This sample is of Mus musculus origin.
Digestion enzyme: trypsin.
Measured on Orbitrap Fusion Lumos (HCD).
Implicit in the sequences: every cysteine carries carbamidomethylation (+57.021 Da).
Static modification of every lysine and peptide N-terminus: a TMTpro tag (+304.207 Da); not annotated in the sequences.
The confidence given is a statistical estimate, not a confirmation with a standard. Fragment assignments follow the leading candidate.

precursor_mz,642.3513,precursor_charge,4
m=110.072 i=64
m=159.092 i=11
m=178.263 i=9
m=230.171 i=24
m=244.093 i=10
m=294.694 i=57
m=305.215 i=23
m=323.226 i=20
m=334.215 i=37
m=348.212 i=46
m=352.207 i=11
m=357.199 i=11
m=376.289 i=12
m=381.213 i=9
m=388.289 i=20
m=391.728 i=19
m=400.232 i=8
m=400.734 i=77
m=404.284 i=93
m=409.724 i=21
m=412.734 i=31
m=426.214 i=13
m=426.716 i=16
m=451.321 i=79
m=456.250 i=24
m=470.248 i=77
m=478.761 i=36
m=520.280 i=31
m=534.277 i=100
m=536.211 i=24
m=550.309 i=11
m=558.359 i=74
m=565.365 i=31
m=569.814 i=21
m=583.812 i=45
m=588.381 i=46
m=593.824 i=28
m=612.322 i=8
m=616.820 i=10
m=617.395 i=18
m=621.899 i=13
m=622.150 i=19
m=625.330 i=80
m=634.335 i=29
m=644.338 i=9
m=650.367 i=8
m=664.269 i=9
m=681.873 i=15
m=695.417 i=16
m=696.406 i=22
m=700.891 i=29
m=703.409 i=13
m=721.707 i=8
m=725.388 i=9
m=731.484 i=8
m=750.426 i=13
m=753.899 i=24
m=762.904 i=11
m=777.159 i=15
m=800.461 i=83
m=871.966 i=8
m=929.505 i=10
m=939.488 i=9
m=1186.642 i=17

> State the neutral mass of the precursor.
2565.376 Da. Working: subtract the proton mass 1.00728 from the m/z, then multiply by 4.

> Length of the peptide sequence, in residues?
The peptide is 18 residues long.

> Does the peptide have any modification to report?
None to report.

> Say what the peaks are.
- b7++, 534.28
- b1+, 404.28
- y4+, 800.46
- b9-H2O++, 625.33
- y1+, 451.32
- y4++, 400.73
- b6++, 470.25
- b3+, 558.36
- imm(H), 110.07
- y2++, 294.69
- y2+, 588.38
- b4++, 348.21
- b8++, 583.81
- b5++, 412.73
- b9++, 634.34
- y10++, 700.89
- y8++, 593.82
- b12-H2O++, 753.90
- y5-H2O++, 456.25
- int(PGHED), 536.21
- intact tag, 305.22
- y4-H2O++, 391.73
- y8+, 1186.64
- b4+, 695.42
- b10-H2O++, 681.87
- y3+, 703.41
- y11++, 750.43
- a1+, 376.29
- b12++, 762.90
- y7++, 550.31
- y3++, 352.21
- y5+, 929.51
- int(DQ), 244.09
- b11-H2O++, 725.39
- b6+, 939.49
- int(PGHEDQ), 664.27
- y9++, 650.37
- y17+++, 721.71
- y13++, 871.97

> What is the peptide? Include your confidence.
VPGHEDQVTISGLEPDHK, very strong

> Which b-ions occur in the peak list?
b1, b3, b4, b5, b6, b7, b8, b9 and b12.